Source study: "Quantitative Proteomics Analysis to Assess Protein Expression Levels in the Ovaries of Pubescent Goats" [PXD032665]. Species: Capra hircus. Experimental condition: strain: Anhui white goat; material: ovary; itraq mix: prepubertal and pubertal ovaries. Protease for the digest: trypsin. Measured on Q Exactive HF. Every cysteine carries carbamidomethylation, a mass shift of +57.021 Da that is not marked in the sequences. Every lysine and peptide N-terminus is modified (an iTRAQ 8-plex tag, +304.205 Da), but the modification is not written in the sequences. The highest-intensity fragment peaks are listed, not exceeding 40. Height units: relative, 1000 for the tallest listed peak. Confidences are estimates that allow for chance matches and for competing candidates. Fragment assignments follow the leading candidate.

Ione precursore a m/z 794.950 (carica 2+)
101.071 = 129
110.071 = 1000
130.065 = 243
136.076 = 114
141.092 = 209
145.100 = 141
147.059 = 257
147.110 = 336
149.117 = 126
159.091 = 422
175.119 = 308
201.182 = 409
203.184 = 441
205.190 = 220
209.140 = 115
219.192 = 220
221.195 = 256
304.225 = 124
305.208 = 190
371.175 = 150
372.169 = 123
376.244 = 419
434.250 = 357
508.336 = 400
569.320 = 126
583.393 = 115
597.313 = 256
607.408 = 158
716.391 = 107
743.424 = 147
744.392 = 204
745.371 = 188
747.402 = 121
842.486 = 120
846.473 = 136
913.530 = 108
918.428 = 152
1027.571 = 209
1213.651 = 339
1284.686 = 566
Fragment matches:
y1 +R: 175.119
y5: 583.393
y6 +C: 743.424
y7 +V: 842.486
y8 +A: 913.530
y9 +N: 1027.571
y10 +W: 1213.651
b1 +A: 376.244
b4 +WNA: 747.402
b5 +V: 846.473
internal CPL: 371.175
internal WNA: 372.169
Imm-W: 159.091
Proposed sequence: AWNAVCPLVVR
Confidence: very high
PTMs: only the fixed ones
Molecular formula: C65[13C]7H117N20[15N]O17S
Calculated monoisotopic mass: 1587.8862 Da
Matched intensity: 28%
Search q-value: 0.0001
Order not fixed by the main ion series: P7-V10